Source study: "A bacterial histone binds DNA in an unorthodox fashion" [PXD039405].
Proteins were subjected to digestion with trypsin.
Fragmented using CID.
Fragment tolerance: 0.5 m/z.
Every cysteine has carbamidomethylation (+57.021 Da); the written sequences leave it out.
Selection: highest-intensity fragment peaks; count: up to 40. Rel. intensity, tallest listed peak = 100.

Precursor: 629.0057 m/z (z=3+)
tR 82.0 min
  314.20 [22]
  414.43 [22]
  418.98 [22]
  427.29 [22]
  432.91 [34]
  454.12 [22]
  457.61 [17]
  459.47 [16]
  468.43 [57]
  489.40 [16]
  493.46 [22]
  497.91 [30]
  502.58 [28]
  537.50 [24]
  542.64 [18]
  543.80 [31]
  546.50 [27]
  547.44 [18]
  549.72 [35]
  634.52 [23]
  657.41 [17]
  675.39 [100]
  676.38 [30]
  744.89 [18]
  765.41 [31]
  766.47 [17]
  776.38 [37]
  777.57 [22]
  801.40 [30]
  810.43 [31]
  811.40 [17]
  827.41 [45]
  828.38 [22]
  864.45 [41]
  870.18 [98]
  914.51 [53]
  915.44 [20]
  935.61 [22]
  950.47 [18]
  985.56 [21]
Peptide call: TTHQLLAVASSTGGTEALK
Match confidence: weak
Other candidates: TTHQLIAVASSTGGTEALK - weak
I/L variants: identical fragment masses.
Assigned peaks (first sequence):
  314.20 [22] (y3-NH3)
  414.43 [22] (?)
  418.98 [22] (?)
  427.29 [22] (?)
  432.91 [34] (?)
  454.12 [22] (?)
  457.61 [17] (?)
  459.47 [16] (b9-H2O++)
  468.43 [57] (b9++)
  489.40 [16] (?)
  493.46 [22] (?)
  497.91 [30] (?)
  502.58 [28] (?)
  537.50 [24] (?)
  542.64 [18] (?)
  543.80 [31] (?)
  546.50 [27] (b11-H2O++)
  547.44 [18] (?)
  549.72 [35] (?)
  634.52 [23] (b13++)
  657.41 [17] (y7-H2O)
  675.39 [100] (y7)
  676.38 [30] (y7 isotope)
  744.89 [18] (?)
  765.41 [31] (b7)
  766.47 [17] (b7 isotope)
  776.38 [37] (y8)
  777.57 [22] (y8 isotope)
  801.40 [30] (?)
  810.43 [31] (?)
  811.40 [17] (?)
  827.41 [45] (?)
  828.38 [22] (?)
  864.45 [41] (b8)
  870.18 [98] (b18++)
  914.51 [53] (?)
  915.44 [20] (?)
  935.61 [22] (b9)
  950.47 [18] (y10)
  985.56 [21] (?)